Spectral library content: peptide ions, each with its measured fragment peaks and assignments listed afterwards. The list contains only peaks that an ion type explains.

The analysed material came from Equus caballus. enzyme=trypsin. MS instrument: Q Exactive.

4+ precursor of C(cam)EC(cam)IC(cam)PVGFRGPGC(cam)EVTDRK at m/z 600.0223
102.056(22) imm(E)
120.081(27) imm(F)
129.103(70) y1-18
130.086(20) y1-17
133.043(100) a1
147.113(35) y1
262.086(27) a2
290.081(32) b2
303.214(13) y2
450.113(48) b3
519.289(30) y4
618.356(12) y5
739.863(50) y13^2+
789.400(11) y14^2+
789.897(16) y14^2+ 13C
837.923(41) y15^2+
917.939(20) y16^2+
Match confidence: almost certain

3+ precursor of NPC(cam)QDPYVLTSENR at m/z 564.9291
101.072(10) imm(Q)
102.056(52) imm(E)
112.088(9) imm(R-17)
133.044(31) imm(C(cam))
136.076(100) imm(Y)
175.120(36) y1
289.163(19) y2
501.177(16) internal-PC(cam)QD
505.238(22) y4
606.287(44) y5
615.221(21) b5
712.275(10) b6
719.370(35) y6
875.340(17) b7
Match confidence: almost certain

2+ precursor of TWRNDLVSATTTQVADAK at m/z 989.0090
101.072(20) imm(Q)
129.103(57) y1-18
130.087(21) y1-17
147.113(40) y1
218.150(100) y2
230.114(16) internal-TQ
333.178(28) y3
404.215(49) y4
503.284(19) y5
673.305(36) b5
885.458(25) b7
1043.524(21) b9
1144.574(20) b10
1474.726(19) b13
1759.850(23) b16
Match confidence: almost certain